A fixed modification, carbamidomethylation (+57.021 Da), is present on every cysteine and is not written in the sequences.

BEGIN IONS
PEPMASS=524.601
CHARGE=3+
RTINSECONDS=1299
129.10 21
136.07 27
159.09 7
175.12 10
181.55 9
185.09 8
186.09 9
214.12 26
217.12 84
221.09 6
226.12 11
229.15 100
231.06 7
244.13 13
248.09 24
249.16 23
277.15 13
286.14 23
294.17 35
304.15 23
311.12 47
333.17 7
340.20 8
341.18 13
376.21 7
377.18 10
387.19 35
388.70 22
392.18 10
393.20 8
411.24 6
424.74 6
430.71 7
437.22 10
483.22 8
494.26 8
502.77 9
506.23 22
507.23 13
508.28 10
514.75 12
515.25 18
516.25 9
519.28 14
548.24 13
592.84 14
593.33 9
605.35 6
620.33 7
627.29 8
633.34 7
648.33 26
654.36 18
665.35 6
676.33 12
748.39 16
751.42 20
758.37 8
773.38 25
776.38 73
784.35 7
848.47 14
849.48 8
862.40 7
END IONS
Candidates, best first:
#1 GQQQQGPPPPQGKPQ [fairly confident]
Elemental formula: C67H106N22O22
Bond coverage: 6 of 14
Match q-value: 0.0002
Protein: Salivary acidic proline-rich phosphoprotein 1/2 (PRH1, P02810)
Position in protein: 78-92
Taxon: Homo sapiens
Fragment matches: 244.13 y2; 654.36 y6; 751.42 y7; 376.21 y7²⁺; 848.47 y8; 424.74 y8²⁺; 186.09 b2; 627.29 b6; 411.24 y4-H2O

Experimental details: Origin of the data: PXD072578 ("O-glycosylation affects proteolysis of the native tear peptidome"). The analysed material came from Homo sapiens. Recorded for this sample: material: tear fluid; extract: endogenous peptides (10 kDa filtrate). The peptides were not produced by a protease digestion step. Which instrument and fragmentation? Orbitrap Eclipse and HCD.